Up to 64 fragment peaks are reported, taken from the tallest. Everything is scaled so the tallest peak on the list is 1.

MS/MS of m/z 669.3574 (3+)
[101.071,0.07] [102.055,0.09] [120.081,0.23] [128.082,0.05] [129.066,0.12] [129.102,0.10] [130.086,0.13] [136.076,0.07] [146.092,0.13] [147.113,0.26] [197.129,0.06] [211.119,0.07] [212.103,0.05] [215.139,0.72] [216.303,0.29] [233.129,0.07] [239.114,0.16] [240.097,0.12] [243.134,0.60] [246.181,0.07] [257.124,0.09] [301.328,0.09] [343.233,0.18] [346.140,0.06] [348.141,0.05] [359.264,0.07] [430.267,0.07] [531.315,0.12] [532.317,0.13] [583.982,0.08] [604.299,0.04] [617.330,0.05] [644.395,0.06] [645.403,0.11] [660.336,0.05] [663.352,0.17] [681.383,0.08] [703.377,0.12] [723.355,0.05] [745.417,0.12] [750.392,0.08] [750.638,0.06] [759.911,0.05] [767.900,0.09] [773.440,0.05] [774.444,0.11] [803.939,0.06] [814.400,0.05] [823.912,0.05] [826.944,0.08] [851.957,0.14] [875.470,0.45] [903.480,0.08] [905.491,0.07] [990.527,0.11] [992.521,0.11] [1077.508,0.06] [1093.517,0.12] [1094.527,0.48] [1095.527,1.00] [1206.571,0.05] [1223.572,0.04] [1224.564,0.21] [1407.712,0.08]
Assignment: QQPYQMRPSLYALSPVK
Conf.: 99%
Modifications: none
Formula: C91H144N24O25S
Error: +2.4 ppm
Backbone bonds with an ion: 8 of 16
Protein match: Synaptopodin (Synpo, Q8CC35)
Neutral mass: 2005.050 Da
Residues whose order the peaks leave open: M6-L13
Identified fragments: 875.470 is y15^2 | 147.113 is y1 | 343.233 is y3 | 663.352 is precursor-18^3 | 239.114 is b2-18 | 130.086 is y1-17 | 240.097 is b2-17 | 745.417 is y13^2 | 129.102 is y1-18 | 257.124 is b2 | 583.982 is y15^3 | 681.383 is y12^2 | 826.944 is y14^2 | 101.071 is a1 | 136.076 is imm(Y) | 430.267 is y4 | 246.181 is y2 | 723.355 is b12-18^2

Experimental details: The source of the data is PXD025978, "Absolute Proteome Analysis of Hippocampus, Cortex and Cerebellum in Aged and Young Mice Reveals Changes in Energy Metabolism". The specimen is from Mus musculus. Protease for the digest: trypsin. Acquired on Q Exactive HF with HCD.